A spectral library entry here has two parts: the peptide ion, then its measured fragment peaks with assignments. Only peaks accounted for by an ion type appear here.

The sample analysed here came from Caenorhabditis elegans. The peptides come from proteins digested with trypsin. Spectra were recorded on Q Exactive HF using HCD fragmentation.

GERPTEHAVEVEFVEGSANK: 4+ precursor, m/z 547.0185
553.764,100 b(10)²⁺; 605.289,85 y(6); 667.819,82 b(12)²⁺
439.710,77 b(8)²⁺; 476.247,58 y(5); 603.300,43 b(11)²⁺
878.417,32 b(8); 484.253,32 ERPT internal; 261.156,27 y(2)
489.245,26 b(9)²⁺; 404.190,23 b(7)²⁺; 587.280,13 y(6)-H2O
187.071,13 b(2); 159.077,12 a(2); 704.359,12 y(7)
201.124,11 VE-CO internal; 741.859,11 b(13)²⁺+i; 670.312,10 b(6)
229.120,10 VE internal; 741.352,9 b(13)²⁺; 244.130,9 y(2)-NH3
807.375,7 b(7)
Assignment confidence: very high, 99%

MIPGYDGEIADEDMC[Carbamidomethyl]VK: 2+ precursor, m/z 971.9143
849.851,100 y(15)²⁺; 217.138,67 a(2); 433.171,50 PGYD internal
1080.475,47 y(9); 967.385,42 y(8); 619.237,20 PGYDGE internal
537.251,20 y(4); 1266.552,19 y(11); 896.350,16 y(7)
406.213,16 y(3); 155.081,14 PG internal; 318.147,14 PGY internal
652.285,13 y(5); 136.076,11 Imm-Y; 147.114,11 y(1)
Assignment confidence: very high, 99%

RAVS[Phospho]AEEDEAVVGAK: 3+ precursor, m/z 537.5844
467.274,100 b(5)-H3PO4; 596.317,98 b(6)-H3PO4; 275.172,93 y(3)
374.242,83 y(4); 544.347,66 y(6); 147.113,45 y(1)
788.422,41 y(8); 129.103,39 y(1)-H2O; 245.077,37 ED internal
473.310,37 y(5); 327.213,32 b(3); 673.391,28 y(7)
227.067,26 ED-H2O internal; 840.383,24 b(8)-H3PO4; 396.236,24 b(4)-H3PO4
917.462,22 y(9); 725.361,14 b(7)-H3PO4; 694.295,13 b(6)
298.663,12 b(6)-H3PO4²⁺; 218.151,10 y(2); 234.141,10 b(5)-H3PO4²⁺
171.114,8 AV internal; 899.448,8 y(9)-H2O; 299.222,7 a(3)
Assignment confidence: very high, 99%

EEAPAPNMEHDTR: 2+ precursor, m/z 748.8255
276.167,100 y(2); 999.430,97 y(8); 500.220,77 y(8)²⁺
1167.524,56 y(10); 1070.464,40 y(9); 259.091,35 b(2)
169.096,25 AP internal; 584.265,14 y(10)²⁺; 312.119,14 b(3)-H2O
141.103,13 AP-CO internal; 241.083,12 b(2)-H2O; 619.784,11 y(11)²⁺
231.098,10 a(2)
Assignment confidence: very high, 99%